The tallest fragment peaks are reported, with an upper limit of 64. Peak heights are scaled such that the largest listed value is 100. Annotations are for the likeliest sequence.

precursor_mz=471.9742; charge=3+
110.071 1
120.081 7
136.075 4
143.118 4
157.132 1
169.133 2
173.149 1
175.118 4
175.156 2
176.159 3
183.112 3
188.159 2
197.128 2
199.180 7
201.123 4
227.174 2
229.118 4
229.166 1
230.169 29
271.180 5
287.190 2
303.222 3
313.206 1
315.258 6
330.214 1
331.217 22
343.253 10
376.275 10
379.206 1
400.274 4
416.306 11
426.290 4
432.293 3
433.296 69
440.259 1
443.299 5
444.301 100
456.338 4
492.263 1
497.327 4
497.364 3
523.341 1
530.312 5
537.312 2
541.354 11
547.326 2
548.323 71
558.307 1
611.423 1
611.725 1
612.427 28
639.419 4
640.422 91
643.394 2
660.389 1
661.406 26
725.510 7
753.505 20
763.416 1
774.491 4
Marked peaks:
mz,ion
444.301,b2
640.422,b4
548.323,y3
433.296,y2
230.169,cleaved tag
612.427,a4
661.406,y4
331.217,b1
753.505,b5
541.354,b3
416.306,a2
376.275,y1
199.180,internal-IL-CO
725.510,a5
530.312,y3-H2O
201.123,internal-LD-CO
426.290,b2-H2O
774.491,y5
229.118,internal-LD
303.222,a1
643.394,y4-H2O
197.128,internal-PV
227.174,internal-IL
169.133,internal-PV-CO
523.341,b3-H2O
Assignment: (+229.16)-TIPVILDGK(+229.16)
ID confidence: 99%
Mods: a TMT 6/10/11-plex tag on the N-terminus and a TMT 6/10/11-plex tag on K9 | Theoretical neutral mass: 1412.9008 Da | Mass error: -0.1 ppm | Bond coverage: 8 of 8 | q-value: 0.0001 | From protein: ATP-dependent RNA helicase DDX54 (DDX54, Q8TDD1) | Location: 126-134 | Taxon: Homo sapiens | Order taken from the database: none

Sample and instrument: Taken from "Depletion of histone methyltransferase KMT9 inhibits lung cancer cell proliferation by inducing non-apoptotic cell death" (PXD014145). Taxon: Homo sapiens. Experimental condition: strain: A549; material: cells; time: 3 days after transfection; medium: DMEM with 10% fetal calf serum; mixed conditions: siControl and siKMT9alpha knock-down, 4 replicates each. The peptides come from proteins digested with trypsin. Instrument = Q Exactive; fragmentation = HCD.